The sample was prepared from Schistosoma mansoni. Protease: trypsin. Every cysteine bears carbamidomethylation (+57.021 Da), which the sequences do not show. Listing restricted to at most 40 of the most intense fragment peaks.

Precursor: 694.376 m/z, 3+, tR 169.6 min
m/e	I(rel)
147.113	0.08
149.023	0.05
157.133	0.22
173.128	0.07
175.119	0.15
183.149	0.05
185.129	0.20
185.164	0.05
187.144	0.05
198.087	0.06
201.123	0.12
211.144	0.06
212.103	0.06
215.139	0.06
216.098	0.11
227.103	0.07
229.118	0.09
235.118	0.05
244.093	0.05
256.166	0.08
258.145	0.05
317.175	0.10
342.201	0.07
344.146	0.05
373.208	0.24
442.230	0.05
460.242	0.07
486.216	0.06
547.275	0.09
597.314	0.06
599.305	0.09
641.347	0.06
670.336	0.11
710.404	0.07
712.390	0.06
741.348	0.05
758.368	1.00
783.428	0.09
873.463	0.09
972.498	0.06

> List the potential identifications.
ALAADLDLLVNTIPNSSPEK
Confidence: 99%

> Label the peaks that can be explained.
  147.113 y1 +K
  373.208 y3 +PE
  460.242 y4 +S
  547.275 y5 +S
  758.368 y7 +PN
  972.498 y9 +TI
  185.129 b2 +AL
  256.166 b3 +A
  442.230 b5 +AD
  670.336 b7 +LD
  783.428 b8 +L
  258.145 y2-H2O
  741.348 y7-NH3
  157.133 a2
  183.149 internal IP-CO
  187.144 internal TI-CO
  198.087 internal NT-H2O
  201.123 internal DL-CO
  211.144 internal IP
  212.103 internal PN
  215.139 internal TI
  216.098 internal NT
  227.103 internal PE
  229.118 internal DL
  342.201 internal LDL
  344.146 internal DLD

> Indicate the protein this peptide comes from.
UTP--glucose-1-phosphate uridylyltransferase (A0A3Q0KM39), residues 20 to 39.

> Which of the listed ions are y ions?
y1, y3, y4, y5, y7 and y9.

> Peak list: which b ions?
b2, b3, b5, b7 and b8.

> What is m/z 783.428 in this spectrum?
mz=783.428; ion=b8; description=the first 8 residues (ALAADLDL), charge 1+